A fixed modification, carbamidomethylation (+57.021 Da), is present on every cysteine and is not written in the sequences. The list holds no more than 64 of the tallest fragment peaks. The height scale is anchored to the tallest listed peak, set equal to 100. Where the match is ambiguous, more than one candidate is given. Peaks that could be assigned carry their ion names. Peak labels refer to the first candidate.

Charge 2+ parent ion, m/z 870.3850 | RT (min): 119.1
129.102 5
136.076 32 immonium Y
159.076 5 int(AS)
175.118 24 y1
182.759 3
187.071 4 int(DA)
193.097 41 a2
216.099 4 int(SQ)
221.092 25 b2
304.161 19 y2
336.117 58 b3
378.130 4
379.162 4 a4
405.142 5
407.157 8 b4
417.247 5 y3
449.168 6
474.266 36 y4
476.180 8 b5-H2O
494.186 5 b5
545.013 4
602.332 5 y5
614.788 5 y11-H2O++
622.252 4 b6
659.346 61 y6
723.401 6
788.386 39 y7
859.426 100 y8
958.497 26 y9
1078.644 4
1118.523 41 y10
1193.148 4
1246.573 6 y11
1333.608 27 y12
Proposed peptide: GYDASQCVAEGQGLER (99%)
PTMs: only the fixed ones | Chemical formula: C70H110N22O28S | Matched intensity: 94% | Bond coverage: 14 of 15 | Protein match: Calponin-homology (CH) domain-containing protein (TRIADDRAFT_62084, B3SCS9) | Position in protein: 1473-1488 | Precursor neutral mass: 1738.755 Da | Order not fixed by the main ion series: G1-Y2

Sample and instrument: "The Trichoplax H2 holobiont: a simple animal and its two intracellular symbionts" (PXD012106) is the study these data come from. The sample material stems from Trichoplax sp. H2. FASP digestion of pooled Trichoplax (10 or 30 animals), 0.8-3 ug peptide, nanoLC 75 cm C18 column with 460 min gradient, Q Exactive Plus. Sample details: material: whole animals. The peptides come from proteins digested with trypsin. The fragmentation method was HCD.